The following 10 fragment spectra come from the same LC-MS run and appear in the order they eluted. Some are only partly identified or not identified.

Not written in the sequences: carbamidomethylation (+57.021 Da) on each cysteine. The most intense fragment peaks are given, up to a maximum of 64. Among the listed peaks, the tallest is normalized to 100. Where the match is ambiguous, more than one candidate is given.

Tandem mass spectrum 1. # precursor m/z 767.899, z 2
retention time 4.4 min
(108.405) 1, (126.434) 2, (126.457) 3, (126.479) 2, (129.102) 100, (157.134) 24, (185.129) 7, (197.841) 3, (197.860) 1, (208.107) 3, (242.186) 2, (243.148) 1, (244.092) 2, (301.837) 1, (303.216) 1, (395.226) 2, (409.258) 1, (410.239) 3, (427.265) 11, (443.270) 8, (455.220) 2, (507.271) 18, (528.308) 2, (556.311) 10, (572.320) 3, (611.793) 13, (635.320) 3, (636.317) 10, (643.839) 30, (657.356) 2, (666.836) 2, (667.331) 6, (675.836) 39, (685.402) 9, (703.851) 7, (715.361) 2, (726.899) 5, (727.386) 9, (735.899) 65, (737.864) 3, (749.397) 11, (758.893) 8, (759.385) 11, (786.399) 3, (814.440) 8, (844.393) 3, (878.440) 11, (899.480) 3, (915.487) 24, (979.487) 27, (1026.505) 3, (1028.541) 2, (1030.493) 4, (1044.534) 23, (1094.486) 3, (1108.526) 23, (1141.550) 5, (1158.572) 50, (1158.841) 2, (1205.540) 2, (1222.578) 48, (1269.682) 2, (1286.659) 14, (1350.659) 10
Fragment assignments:
y2 +RK 303.216
y4 +GM(ox) 507.271
y5 +E 636.317
y6 +L 749.397
y7 +E 878.440
y8 +T 979.487
y9 +E 1108.526
y10 +N 1222.578
y10(2+) 611.793
y11 +K 1350.659
y11(2+) 675.836
b2 +AI 185.129
b4 +KN 427.265
b5 +E 556.311
b6 +T 657.356
b7 +E 786.399
b8 +L 899.480
b9 +E 1028.541
y1-H2O 129.102
y4-CH4SO 443.270
y6-CH4SO 685.402
y7-CH4SO 814.440
y8-CH4SO 915.487
y9-CH4SO 1044.534
y10-CH4SO 1158.572
y10-NH3 1205.540
y11-CH4SO(2+) 643.839
y11-H2O(2+) 666.836
y11-NH3(2+) 667.331
b4-H2O 409.258
b4-NH3 410.239
a2 157.134
p-CH4SO(2+) 735.899
p-H2O(2+) 758.893
p-NH3(2+) 759.385
internal IK 242.186
internal NE 244.092
First choice: AIKNETELEGM(ox)RK
P(correct): 0.99
Competing matches: none

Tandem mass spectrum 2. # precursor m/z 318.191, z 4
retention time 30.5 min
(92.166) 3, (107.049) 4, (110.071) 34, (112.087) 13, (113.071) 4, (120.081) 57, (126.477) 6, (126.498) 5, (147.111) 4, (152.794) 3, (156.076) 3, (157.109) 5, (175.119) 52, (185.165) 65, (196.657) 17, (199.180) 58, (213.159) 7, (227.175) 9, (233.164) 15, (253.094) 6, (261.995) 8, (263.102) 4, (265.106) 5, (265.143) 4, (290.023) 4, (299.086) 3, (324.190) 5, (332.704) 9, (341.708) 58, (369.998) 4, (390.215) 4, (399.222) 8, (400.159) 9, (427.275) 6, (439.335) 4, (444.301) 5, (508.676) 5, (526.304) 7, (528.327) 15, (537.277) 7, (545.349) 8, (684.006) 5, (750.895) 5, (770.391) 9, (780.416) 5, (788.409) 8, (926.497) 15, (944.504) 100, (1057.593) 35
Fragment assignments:
y1 +R 175.119
y3 +IR 444.301
y4 +T 545.349
y5(2+) +H 341.708
y6(2+) +D 399.222
y7 +F 944.504
y8 +I 1057.593
b2 +VI 213.159
y1-H2O 157.109
y3-NH3 427.275
y4-NH3 528.327
y5-H2O(2+) 332.704
y6-NH3 780.416
y6-H2O(2+) 390.215
y7-H2O 926.497
a2 185.165
internal II-CO 199.180
internal II 227.175
internal DH 253.094
internal FD 263.102
internal FDH 400.159
H immonium 110.071
R-NH3 immonium 112.087
F immonium 120.081
First choice: VIIFDHTIRR
P(correct): 0.99
Competing matches: none

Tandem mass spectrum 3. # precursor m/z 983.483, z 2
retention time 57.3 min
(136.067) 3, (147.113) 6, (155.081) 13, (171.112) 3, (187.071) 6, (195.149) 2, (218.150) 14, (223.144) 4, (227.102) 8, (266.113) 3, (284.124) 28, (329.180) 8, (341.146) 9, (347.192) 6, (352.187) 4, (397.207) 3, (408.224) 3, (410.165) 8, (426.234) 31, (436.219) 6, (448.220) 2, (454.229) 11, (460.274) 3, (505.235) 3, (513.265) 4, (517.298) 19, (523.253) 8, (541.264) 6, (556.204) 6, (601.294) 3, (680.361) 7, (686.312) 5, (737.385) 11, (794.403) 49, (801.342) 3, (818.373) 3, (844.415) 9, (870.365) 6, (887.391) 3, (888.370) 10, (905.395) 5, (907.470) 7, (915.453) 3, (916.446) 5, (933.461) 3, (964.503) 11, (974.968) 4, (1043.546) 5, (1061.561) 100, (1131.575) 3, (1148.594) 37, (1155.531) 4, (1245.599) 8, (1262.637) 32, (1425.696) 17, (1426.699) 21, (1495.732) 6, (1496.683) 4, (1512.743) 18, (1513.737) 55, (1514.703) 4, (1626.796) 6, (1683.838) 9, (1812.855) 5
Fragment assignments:
y1 +K 147.113
y2 +A 218.150
y3 +E 347.192
y4 +L 460.274
y5 +G 517.298
y6 +Y 680.361
y7 +G 737.385
y8 +G 794.403
y10 +GI 964.503
y11 +P 1061.561
y12 +S 1148.594
y13 +N 1262.637
y14 +Y 1425.696
y15 +S 1512.743
b2 +GP 155.081
b3 +E 284.124
b4 +G 341.146
b5 +L 454.229
b6 +S 541.264
b8 +YN 818.373
b9 +S 905.395
y3-H2O 329.180
y11-H2O 1043.546
y12-NH3 1131.575
y13-NH3 1245.599
b3-H2O 266.113
b5-H2O 436.219
b6-H2O 523.253
b7-H2O 686.312
b8-NH3 801.342
b9-H2O 887.391
b9-NH3 888.370
b12-NH3 1155.531
a5 426.234
a6 513.265
p-NH3(2+) 974.968
internal GL 171.112
internal EG 187.071
internal PE 227.102
internal PEGL 397.207
y14 iso1 1426.699
First choice: GPEGLSYNSPGIGGYGLEAK
P(correct): 0.99
Competing matches: none

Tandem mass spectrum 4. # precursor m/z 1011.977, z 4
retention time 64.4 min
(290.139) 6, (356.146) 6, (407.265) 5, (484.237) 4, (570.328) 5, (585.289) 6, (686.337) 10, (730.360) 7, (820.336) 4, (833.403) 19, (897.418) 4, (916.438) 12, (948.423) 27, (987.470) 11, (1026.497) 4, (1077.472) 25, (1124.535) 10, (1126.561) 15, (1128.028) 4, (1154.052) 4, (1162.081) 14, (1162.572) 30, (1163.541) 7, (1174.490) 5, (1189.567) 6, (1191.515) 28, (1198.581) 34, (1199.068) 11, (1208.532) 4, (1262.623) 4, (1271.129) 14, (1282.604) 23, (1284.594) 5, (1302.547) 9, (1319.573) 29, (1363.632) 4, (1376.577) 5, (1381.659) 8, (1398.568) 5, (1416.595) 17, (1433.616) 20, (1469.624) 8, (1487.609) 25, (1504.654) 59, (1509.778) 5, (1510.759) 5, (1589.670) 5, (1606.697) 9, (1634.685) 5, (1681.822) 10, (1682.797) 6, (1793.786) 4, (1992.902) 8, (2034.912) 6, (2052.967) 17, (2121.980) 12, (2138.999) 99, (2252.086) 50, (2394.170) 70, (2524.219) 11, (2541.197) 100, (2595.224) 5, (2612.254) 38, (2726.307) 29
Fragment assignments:
y3 +FIK 407.265
y4 +Y 570.328
y5 +C 730.360
y6 +W 916.438
y7 +A 987.470
y8 +H 1124.535
y10 +GT 1282.604
y11 +V 1381.659
y12 +K 1509.778
y14 +GD 1681.822
y17(2+) +NQQ 1026.497
y18 +S 2138.999
y19 +I 2252.086
y19(2+) 1126.561
y20(2+) +A 1162.081
y21 +A 2394.170
y22 +F 2541.197
y22(2+) 1271.129
y23 +A 2612.254
y24 +N 2726.307
b4 484.237
b5 +T 585.289
b6 +T 686.337
b7 +F 833.403
b8 +D 948.423
b9 +E 1077.472
b10 +N 1191.515
b11 +Q 1319.573
b12 +N 1433.616
b13 +A 1504.654
b16 +FAA 1793.786
y18-NH3 2121.980
y22-NH3 2524.219
y22-NH3(2+) 1262.623
y23-NH3 2595.224
b10-NH3 1174.490
b11-NH3 1302.547
b12-NH3 1416.595
b13-NH3 1487.609
b14-NH3 1634.685
internal PEE 356.146
First choice: KPEETTFDENQNAFAAISNQQGDKVGTHAWCYFIK
P(correct): 0.99
Competing matches: none

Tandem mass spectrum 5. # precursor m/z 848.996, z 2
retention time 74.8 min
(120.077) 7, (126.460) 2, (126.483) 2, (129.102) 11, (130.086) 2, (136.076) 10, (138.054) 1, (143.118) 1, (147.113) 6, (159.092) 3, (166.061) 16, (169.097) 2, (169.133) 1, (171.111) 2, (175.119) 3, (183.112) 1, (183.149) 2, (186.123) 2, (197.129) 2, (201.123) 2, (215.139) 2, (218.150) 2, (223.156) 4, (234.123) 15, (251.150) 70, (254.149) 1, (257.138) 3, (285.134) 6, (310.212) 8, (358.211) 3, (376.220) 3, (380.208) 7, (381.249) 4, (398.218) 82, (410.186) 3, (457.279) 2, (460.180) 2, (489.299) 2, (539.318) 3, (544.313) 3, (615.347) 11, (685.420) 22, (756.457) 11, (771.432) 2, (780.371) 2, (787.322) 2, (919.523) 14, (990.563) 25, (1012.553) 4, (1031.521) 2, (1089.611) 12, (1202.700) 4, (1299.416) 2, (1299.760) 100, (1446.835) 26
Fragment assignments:
y1 +K 147.113
y2 +A 218.150
y4 +SA 376.220
y5 +I 489.299
y7 +PV 685.420
y8 +A 756.457
y9 +Y 919.523
y10 +A 990.563
y11 +V 1089.611
y12 +L 1202.700
y13 +P 1299.760
y14 +F 1446.835
b2 +IH 251.150
b3 +F 398.218
b9 1012.553
y1-H2O 129.102
y1-NH3 130.086
y2-NH3 201.123
y4-H2O 358.211
b3-H2O 380.208
a2 223.156
internal VA-CO 143.118
internal AP 169.097
internal PV-CO 169.133
internal VA 171.111
internal PV 197.129
internal HF-CO 257.138
internal HF 285.134
internal PLV 310.212
internal PLVA 381.249
internal FPLV 457.279
internal PVISAA 539.318
internal PLVAY 544.313
internal PLVAYA 615.347
Y immonium 136.076
First choice: IHFPLVAYAPVISAAK
P(correct): 0.99
Competing matches: none

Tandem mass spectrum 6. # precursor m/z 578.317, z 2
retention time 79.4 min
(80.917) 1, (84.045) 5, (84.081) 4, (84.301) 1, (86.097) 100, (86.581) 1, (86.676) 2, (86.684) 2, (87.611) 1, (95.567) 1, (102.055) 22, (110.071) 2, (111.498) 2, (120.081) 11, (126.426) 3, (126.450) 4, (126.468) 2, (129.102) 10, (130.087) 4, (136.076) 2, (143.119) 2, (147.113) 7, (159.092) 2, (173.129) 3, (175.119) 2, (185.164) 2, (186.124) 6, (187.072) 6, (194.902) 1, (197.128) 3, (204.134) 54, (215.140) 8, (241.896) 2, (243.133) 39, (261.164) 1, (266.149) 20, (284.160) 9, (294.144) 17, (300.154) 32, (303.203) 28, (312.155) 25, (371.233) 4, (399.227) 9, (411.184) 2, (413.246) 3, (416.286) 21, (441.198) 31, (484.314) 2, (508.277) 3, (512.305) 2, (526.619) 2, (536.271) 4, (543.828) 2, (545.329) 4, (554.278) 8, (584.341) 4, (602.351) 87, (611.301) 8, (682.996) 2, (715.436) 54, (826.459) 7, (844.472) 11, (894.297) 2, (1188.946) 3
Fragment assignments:
y1 +K 147.113
y2 +G 204.134
y3 +V 303.203
y4 +L 416.286
y5 +E 545.329
y6 +G 602.351
y7 +L 715.436
y8 +E 844.472
b3 +(pyro)-QSL 312.155
b4 +E 441.198
b5 +L 554.278
b6 +G 611.301
y1-H2O 129.102
y1-NH3 130.087
y2-H2O 186.124
y6-H2O 584.341
y8-H2O 826.459
b3-H2O 294.144
b5-H2O 536.271
a1 84.045
a3 284.160
internal GE 187.072
internal LE-CO 215.140
internal LE 243.133
internal ELG 300.154
internal GELV 399.227
K-NH3 immonium 84.081
L/I immonium 86.097
E immonium 102.055
First choice: (pyro)-QSLELGELVGK
P(correct): 0.99
Competing matches: none

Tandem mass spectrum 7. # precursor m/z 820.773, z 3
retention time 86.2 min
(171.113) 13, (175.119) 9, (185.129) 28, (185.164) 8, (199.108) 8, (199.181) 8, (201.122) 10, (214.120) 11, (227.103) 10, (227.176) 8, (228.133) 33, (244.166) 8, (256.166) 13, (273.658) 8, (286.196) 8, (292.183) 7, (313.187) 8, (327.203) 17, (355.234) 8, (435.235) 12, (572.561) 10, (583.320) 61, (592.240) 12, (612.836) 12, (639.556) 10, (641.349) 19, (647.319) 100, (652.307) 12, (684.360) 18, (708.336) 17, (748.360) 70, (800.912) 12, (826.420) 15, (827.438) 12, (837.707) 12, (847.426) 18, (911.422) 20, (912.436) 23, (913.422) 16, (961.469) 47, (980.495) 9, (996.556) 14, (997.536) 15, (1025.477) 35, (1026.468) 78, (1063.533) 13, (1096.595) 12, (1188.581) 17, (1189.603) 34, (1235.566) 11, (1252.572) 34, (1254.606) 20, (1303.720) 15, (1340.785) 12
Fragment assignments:
y1 +R 175.119
y3 +M(ox)L 435.235
y5 +PD 647.319
y6 +T 748.360
y7 +Y 911.422
y8 +N 1025.477
b2 +LA 185.129
b3 +A 256.166
b4 +A 327.203
b7 +VTN 641.349
b12 996.556
y5-CH4SO 583.320
y7-CH4SO 847.426
y8-CH4SO 961.469
y11-NH3 1235.566
internal AAA 214.120
internal GGL 228.133
internal AAAV 313.187
First choice: LAAAVTNAGGLGVLGGINYTPDM(ox)LR
P(correct): 0.90
Competing matches: none

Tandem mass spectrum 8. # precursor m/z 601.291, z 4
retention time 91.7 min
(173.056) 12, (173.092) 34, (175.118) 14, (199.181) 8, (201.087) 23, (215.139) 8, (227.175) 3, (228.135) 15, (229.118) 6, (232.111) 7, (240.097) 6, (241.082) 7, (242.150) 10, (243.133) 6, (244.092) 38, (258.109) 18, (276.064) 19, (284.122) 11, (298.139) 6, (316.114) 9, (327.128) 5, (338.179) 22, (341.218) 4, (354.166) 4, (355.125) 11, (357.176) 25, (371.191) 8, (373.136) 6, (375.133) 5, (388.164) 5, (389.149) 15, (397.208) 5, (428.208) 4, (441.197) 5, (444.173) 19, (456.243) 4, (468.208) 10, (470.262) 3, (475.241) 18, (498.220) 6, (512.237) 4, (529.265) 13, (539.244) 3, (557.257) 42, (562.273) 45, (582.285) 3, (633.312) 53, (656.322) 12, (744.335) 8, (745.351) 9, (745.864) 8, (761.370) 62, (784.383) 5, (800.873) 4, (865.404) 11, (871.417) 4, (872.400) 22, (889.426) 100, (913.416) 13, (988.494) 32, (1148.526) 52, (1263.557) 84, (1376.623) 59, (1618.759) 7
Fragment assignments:
y1 +R 175.118
y2 +Y 338.179
y3 +H 475.241
y4 +S 562.273
y5 +A 633.312
y6 +Q 761.370
y7 +Q 889.426
y8 +V 988.494
y9 +C 1148.526
y10 +D 1263.557
y11 +L 1376.623
y13 +EL 1618.759
b2 +AE 201.087
b3 +D 316.114
b4 +G 373.136
b5 +A 444.173
b6 +L 557.257
b7 +V 656.322
b8 +Q 784.383
b9 +E 913.416
y6-NH3 744.335
y7-H2O 871.417
y7-NH3 872.400
y13-H2O(2+) 800.873
y14-NH3(2+) 865.404
b4-H2O 355.125
b6-H2O 539.244
a2 173.092
a6 529.265
internal DG 173.056
internal LL-CO 199.181
internal EL-CO 215.139
internal LL 227.175
internal VQ 228.135
internal LD 229.118
internal QE-H2O 240.097
internal GAL 242.150
internal EL 243.133
internal DGA 244.092
internal QE 258.109
internal DC 276.064
internal LVQ 341.218
internal VQE 357.176
internal QEL 371.191
internal DCV 375.133
internal CVQ 388.164
internal LDC 389.149
internal LVQE 470.262
First choice: AEDGALVQELLDCVQQASHYR
P(correct): 0.99
Competing matches: none

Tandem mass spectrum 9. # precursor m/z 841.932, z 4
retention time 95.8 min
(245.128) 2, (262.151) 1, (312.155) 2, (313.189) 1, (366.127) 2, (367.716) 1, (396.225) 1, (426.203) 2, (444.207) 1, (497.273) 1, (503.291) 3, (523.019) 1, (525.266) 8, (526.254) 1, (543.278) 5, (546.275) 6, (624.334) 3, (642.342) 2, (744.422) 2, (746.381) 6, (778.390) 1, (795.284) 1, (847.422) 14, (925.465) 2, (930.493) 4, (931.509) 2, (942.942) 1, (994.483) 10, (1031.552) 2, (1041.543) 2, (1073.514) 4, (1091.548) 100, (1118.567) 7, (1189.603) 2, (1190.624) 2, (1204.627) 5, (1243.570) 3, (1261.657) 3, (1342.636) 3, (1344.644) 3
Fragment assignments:
y2 +SR 262.151
y4 +QL 503.291
y6 +NE 746.381
y7 +T 847.422
y8 +F 994.483
y9 +P 1091.548
y9(2+) 546.275
y10 +L 1204.627
b4 444.207
b5 +V 543.278
b6 +V 642.342
y2-NH3 245.128
b3-H2O 312.155
b5-H2O 525.266
b5-NH3 526.254
b6-H2O 624.334
internal SDY 366.127
First choice: ESINVVIENIDKEAQSDYILPFTNEQLSR
P(correct): 0.90
Competing matches: none

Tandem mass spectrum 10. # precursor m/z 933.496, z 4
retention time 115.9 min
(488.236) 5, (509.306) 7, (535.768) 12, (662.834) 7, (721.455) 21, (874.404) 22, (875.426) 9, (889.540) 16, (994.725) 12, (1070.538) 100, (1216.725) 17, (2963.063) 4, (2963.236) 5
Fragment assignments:
y6 874.404
y8 +PV 1070.538
y8(2+) 535.768
b5 509.306
b7 +VL 721.455
b9 +PA 889.540
b12 +LVD 1216.725
First choice: VPLAQVLPALVDLLPLKEDYEENTPVYQCIYK
P(correct): 0.60
Competing matches: none

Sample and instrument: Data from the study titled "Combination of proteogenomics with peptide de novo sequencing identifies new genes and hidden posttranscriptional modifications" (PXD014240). Species sampled: Sordaria macrospora. Sample conditions: strain: R19027 (wild type); genotype: wild type; genome: PRJNA391581; material: mycelium; time: 7 days; medium: BMM liquid medium; method: trypsin digestion, pH 8. Digestion enzyme: trypsin.